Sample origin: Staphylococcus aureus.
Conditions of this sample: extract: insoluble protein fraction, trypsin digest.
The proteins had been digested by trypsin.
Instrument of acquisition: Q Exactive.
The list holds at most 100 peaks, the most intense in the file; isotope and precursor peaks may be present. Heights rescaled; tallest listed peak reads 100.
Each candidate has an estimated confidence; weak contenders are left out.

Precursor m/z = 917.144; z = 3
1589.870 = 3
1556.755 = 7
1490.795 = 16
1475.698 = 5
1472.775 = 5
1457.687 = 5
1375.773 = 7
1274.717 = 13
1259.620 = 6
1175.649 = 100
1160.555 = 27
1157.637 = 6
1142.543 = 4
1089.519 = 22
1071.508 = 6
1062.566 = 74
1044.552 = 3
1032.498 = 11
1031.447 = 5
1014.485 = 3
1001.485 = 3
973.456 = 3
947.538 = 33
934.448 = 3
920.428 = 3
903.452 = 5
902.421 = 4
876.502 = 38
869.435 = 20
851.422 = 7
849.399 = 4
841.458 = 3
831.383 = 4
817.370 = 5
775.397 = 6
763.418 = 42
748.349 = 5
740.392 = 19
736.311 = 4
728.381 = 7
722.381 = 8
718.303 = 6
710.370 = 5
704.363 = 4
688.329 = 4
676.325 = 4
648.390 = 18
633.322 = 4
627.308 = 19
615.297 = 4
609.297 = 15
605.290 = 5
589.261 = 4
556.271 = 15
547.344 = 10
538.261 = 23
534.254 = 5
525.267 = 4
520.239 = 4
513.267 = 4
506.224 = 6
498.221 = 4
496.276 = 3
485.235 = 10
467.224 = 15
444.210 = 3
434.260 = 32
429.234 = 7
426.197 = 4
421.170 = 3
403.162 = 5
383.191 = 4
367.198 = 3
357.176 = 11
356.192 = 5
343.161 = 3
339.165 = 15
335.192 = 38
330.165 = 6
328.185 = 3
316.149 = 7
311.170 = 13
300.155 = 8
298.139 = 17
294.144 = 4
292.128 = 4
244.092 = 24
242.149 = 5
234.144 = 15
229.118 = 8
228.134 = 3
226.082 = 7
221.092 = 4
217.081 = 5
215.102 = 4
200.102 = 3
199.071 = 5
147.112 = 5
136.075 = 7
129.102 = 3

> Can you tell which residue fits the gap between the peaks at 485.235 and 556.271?
The difference is 71.036, which corresponds to alanine (A), residue mass 71.037.

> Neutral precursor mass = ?
2748.410 Da, obtained as 3 × (m/z − 1.00728).

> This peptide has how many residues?
Residue count: 26.

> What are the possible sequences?
ENIQAALEYGAVDTVIDAIDTIVTSK
Conf.: 0.99

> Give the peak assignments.
  129.10 y1-H2O
  136.08 Imm-Y
  147.11 y1
  199.07 internal DT-H2O
  200.10 internal QA
  215.10 internal VD
  217.08 internal DT
  221.09 internal YG
  226.08 b2-H2O
  228.13 internal NI
  229.12 internal ID
  234.14 y2
  242.15 internal IQ
  244.09 b2
  292.13 internal YGA
  298.14 internal VDT-H2O
  300.16 internal IDA
  316.15 internal VDT
  328.19 internal VID
  330.17 internal IDT
  335.19 y3
  339.17 b3-H2O
  343.16 internal GAVD
  356.19 internal NIQ
  357.18 b3
  421.17 internal EYGA
  429.23 internal DTVI
  434.26 y4
  467.22 b4-H2O
  485.24 b4
  538.26 b5-H2O
  547.34 y5
  556.27 b5
  609.30 b6-H2O
  627.31 b6
  648.39 y6
  722.38 b7-H2O
  740.39 b7
  763.42 y7
  851.42 b8-H2O
  869.44 b8
  876.50 y8
  947.54 y9
  1014.49 b9-H2O
  1032.50 b9
  1044.55 y10-H2O
  1062.57 y10
  1071.51 b10-H2O
  1089.52 b10
  1142.54 b11-H2O
  1157.64 y11-H2O
  1160.56 b11
  1175.65 y11
  1259.62 b12
  1274.72 y12
  1375.77 y13
  1457.69 b14-H2O
  1472.78 y14-H2O
  1475.70 b14
  1490.80 y14
  1556.76 b15-H2O
  1589.87 y15

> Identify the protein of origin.
Ribitol-5-phosphate cytidylyltransferase 1 (tarI1, Q99WW8), residues 124 to 149.

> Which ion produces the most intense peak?
The peak at m/z 1175.649 is y11: the last 11 residues (IDAIDTIVTSK), charge 1+.

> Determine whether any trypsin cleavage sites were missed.
The peptide contains none.